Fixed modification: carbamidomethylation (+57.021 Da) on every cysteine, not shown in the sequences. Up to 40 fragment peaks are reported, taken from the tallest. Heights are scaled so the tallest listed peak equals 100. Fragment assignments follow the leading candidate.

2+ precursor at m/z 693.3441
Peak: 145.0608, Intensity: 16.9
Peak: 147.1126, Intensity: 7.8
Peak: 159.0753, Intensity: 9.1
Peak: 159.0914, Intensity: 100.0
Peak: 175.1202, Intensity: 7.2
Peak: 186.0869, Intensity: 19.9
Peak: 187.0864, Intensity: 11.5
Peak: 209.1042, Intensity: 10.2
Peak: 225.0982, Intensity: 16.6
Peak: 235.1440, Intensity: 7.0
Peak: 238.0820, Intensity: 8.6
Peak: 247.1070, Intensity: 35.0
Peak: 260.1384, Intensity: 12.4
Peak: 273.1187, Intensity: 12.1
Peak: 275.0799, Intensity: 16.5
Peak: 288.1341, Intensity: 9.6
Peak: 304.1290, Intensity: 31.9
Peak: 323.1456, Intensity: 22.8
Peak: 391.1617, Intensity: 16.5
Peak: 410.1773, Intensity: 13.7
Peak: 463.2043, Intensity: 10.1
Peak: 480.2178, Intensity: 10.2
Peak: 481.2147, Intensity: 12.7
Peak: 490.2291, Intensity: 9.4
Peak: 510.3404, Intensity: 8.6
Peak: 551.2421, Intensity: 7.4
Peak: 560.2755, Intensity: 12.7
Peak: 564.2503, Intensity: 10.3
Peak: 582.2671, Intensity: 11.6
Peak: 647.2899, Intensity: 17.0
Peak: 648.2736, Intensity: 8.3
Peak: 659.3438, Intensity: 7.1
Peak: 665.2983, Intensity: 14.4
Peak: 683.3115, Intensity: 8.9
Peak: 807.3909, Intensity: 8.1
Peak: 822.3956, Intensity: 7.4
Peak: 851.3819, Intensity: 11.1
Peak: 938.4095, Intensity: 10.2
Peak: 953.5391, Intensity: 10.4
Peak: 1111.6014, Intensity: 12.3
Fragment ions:
147.1126,y(1)
275.0799,b(2)
510.3404,y(4)
647.2899,b(6)
953.5391,y(8)
1111.6014,y(10)
Leading candidate: NCSATINDHLIK [fairly confident]
Mods: only the fixed ones
Elemental formula: C57H96N18O20S
Calculated mass: 1384.6769 Da
Precursor error: -2.3 ppm
Cleavages seen: 5 of 11
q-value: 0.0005
Precursor neutral mass: 1384.674 Da

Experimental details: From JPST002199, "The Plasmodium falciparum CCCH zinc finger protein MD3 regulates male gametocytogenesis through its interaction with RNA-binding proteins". Digested with trypsin. Fragment ions were generated by HCD.